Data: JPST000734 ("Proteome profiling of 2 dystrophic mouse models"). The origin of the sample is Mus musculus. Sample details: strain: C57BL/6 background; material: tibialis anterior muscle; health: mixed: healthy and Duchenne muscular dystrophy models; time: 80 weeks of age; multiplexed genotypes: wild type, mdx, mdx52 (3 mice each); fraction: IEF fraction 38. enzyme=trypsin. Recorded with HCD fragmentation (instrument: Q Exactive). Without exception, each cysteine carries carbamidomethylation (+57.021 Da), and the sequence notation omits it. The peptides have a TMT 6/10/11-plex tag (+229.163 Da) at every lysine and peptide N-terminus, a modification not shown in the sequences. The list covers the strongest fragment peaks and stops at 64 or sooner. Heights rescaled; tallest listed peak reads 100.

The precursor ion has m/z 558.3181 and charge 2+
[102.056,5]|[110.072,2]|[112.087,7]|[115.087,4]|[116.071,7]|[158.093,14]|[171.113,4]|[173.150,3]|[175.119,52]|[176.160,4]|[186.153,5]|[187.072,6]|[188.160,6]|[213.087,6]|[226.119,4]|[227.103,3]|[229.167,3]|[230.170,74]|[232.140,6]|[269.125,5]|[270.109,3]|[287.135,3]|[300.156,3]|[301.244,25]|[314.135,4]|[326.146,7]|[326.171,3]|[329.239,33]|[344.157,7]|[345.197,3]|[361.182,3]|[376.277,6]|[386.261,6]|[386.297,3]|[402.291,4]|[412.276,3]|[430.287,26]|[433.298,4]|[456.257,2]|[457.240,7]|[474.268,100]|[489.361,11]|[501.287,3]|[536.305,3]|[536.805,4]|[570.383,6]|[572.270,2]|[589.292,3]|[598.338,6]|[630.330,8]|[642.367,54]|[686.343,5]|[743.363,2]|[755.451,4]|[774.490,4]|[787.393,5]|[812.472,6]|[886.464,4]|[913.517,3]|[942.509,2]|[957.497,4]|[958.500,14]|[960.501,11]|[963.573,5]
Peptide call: VTPDLGER
Certainty: confident
Modified residues: only the fixed ones
Formula: C45[13C]4H83N12[15N]O16
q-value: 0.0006
Species: Mus musculus
Observed mass: 1114.622 Da
Residues whose order the peaks leave open: none
Assignments:
175.119 → y1
361.182 → y3
474.268 → y4
589.292 → y5
686.343 → y6
787.393 → y7
329.239 → b1
430.287 → b2
642.367 → b4
755.451 → b5
812.472 → b6
158.093 → y1-NH3
287.135 → y2-NH3
344.157 → y3-NH3
456.257 → y4-H2O
457.240 → y4-NH3
572.270 → y5-NH3
412.276 → b2-H2O
301.244 → a1
402.291 → a2
171.113 → internal LG
187.072 → internal GE
213.087 → internal PD
300.156 → internal LGE
314.135 → internal TPD
326.171 → internal PDL
102.056 → Imm-E
112.087 → Imm-R-NH3
230.170 → cleaved tag